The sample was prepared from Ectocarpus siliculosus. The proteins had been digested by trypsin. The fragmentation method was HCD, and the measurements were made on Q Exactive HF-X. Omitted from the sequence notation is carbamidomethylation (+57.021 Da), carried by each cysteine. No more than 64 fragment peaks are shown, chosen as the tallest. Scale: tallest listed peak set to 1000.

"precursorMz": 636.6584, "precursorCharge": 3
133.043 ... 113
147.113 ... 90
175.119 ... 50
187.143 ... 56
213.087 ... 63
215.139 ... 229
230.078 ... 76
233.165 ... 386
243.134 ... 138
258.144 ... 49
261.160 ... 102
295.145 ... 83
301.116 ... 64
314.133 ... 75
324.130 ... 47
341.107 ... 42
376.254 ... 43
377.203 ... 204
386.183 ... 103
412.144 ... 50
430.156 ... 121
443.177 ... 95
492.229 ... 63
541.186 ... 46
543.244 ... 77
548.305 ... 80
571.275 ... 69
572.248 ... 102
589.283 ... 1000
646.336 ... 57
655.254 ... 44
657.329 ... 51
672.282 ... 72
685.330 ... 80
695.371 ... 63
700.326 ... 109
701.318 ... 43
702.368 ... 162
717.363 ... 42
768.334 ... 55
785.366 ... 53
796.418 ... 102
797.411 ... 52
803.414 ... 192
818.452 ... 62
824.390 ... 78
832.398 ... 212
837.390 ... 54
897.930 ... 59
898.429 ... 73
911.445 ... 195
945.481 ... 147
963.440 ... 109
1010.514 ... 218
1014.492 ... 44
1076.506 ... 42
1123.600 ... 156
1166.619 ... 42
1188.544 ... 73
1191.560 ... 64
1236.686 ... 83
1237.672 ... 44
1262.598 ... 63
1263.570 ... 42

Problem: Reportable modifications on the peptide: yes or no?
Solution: No modifications to list.

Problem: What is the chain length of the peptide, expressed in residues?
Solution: Peptide length = 17 residues.

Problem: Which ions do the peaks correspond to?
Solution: 215.14 [a2]; 1010.51 [y9]; 911.45 [y8]; 1123.60 [y10]; 243.13 [b2]; 430.16 [int. ENDA]; 796.42 [y7]; 147.11 [y1]; 1236.69 [y11]; 548.31 [y5]; 543.24 [b5]; 898.43 [y16^2 13C]; 672.28 [b6]; 301.12 [int. NDA]; 695.37 [y6]; 897.93 [y16^2]; 768.33 [b7-NH3]; 785.37 [b7]; 655.25 [b6-NH3]; 376.25 [y3]

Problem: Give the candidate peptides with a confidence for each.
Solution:
* IENDAEIIVDTFGDKTK, probability 99%
Further peaks fit a co-eluting peptide: LFTFHADICTLPDTEK, charge 3, m/z 636.64; its peaks: 261.16 [b2]; 377.20 [y3]; 492.23 [y4]; 589.28 [y5]; 646.34 [b5]; 702.37 [y6]; 803.41 [y7]; 832.40 [b7]; 945.48 [b8]; 963.44 [y8]; 1191.56 [y10]; 1262.60 [y11]